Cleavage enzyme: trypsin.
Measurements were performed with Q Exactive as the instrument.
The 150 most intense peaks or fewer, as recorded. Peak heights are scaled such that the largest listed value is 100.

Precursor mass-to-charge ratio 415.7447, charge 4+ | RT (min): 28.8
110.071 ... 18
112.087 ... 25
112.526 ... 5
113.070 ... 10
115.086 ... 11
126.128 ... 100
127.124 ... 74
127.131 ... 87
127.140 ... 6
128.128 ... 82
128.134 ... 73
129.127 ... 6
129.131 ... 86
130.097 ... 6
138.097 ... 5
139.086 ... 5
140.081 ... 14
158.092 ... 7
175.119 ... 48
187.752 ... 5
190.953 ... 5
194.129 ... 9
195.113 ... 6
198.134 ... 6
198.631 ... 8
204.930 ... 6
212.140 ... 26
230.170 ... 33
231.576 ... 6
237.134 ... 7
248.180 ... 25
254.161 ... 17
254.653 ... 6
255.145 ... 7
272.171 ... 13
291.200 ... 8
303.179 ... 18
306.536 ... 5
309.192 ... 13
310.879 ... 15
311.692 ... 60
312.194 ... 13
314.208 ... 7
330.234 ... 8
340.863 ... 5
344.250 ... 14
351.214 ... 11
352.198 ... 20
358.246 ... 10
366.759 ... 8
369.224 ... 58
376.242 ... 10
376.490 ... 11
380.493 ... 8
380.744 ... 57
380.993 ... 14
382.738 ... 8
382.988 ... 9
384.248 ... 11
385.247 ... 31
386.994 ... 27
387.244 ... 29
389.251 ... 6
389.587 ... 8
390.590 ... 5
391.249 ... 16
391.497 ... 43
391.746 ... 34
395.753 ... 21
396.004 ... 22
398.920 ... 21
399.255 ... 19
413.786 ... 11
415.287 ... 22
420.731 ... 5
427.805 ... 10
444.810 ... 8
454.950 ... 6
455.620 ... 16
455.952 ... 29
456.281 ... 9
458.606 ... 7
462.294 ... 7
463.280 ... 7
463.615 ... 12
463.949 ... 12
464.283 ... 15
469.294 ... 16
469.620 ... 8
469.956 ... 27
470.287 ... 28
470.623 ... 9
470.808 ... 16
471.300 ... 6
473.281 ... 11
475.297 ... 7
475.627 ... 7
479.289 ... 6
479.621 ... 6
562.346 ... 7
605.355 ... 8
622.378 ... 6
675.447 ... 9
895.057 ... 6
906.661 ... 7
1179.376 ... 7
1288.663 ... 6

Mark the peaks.
126.128 -> tag reporter, 127.131 -> tag reporter, 129.131 -> tag reporter, 128.128 -> tag reporter, 127.124 -> tag reporter, 128.134 -> tag reporter, 311.692 -> y5^2, 369.224 -> y3, 175.119 -> y1, 230.170 -> cleaved tag, 112.087 -> Imm-R-17, 352.198 -> y3-17, 303.179 -> y5-17^2, 254.161 -> y2-18, 470.808 -> b4-98^2, 391.249 -> precursor-98^4, 312.194 -> y5^2 13C, 272.171 -> y2, 351.214 -> y3-18, 358.246 -> b2^2, 291.200 -> b3^3, 605.355 -> y5-17, 330.234 -> a1, 255.145 -> y2-17, 158.092 -> y1-17, 254.653 -> y4-17^2, 622.378 -> y5, 129.127 -> tag reporter

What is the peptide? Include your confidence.
(+229.16)-QK(+229.16)RS(+79.97)PRPPR
Chance of being right: 0.99
Close rivals: none found

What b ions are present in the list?
b2 and b3.

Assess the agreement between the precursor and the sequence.
Using the theoretical m/z of 415.7448, one obtains an error of -0.2 ppm.

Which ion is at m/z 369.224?
m/z 369.224, ion y3, the last 3 residues (PPR), charge 1+.